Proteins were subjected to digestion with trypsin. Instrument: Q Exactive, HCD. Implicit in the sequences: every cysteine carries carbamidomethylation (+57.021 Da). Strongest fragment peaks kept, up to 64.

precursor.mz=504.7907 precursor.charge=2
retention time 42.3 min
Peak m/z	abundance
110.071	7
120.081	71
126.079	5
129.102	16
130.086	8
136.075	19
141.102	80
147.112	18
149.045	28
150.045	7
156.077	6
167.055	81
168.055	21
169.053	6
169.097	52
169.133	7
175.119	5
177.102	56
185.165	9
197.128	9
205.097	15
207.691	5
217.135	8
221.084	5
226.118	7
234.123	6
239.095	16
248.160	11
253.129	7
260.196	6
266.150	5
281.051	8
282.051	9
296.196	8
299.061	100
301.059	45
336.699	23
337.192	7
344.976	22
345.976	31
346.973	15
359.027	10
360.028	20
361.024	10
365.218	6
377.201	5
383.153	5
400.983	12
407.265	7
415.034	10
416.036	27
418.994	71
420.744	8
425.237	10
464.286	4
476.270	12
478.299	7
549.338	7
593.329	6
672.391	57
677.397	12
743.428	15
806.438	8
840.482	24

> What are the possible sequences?
PAPAPVVETK
Estimated confidence: 0.99

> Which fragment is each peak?
129.10: y1-H2O, 130.09: y1-NH3, 141.10: a2, 147.11: y1, 169.10: b2, 248.16: y2, 266.15: b3, 296.20: int. PVV, 336.70: y6++, 365.22: int. PAPV, 377.20: y3, 420.74: y8++, 425.24: int. PVVE, 464.29: int. PAPVV, 476.27: y4, 593.33: int. PAPVVE, 672.39: y6, 743.43: y7, 840.48: y8

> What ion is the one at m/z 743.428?
The peak at m/z 743.428 belongs to y7, i.e. the last 7 residues (APVVETK), charge 1+.

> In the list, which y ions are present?
y1, y2, y3, y4, y6, y7 and y8.